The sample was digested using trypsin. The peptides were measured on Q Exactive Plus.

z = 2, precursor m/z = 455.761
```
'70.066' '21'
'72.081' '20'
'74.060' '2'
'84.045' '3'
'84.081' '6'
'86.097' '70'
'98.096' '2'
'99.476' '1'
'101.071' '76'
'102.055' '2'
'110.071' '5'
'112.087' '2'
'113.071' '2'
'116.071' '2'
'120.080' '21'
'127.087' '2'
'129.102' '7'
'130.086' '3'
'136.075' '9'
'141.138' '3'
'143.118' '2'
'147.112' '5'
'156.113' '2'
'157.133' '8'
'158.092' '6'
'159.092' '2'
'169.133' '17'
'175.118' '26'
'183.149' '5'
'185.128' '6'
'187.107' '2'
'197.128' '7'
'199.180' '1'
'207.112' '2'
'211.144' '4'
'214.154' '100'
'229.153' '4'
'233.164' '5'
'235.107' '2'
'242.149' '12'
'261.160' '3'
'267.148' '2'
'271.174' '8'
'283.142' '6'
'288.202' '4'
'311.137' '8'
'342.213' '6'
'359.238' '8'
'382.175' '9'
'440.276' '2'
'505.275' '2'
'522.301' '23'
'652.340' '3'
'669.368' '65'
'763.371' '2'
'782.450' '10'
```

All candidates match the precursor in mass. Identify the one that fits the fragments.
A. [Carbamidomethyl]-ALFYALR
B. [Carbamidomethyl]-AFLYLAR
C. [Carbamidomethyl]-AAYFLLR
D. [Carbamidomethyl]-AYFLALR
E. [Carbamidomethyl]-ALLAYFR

A fits best.

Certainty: high
What each peak is: y1 175.12, y2 288.20, y3 359.24, y4 522.30, y5 669.37, y6 782.45, b2 242.15, y1-NH3 158.09, y2-NH3 271.17, y3-NH3 342.21, y4-NH3 505.28, y5-NH3 652.34, a1 101.07, a2 214.15, int. AL-CO 157.13, int. AL 185.13, int. YA-CO 207.11, int. LF-CO 233.16, int. YA 235.11, int. LF 261.16, int. FY-CO 283.14, int. FY 311.14, int. FYA 382.18, L/I immonium 86.10, R-NH3 immonium 112.09, F immonium 120.08, Y immonium 136.08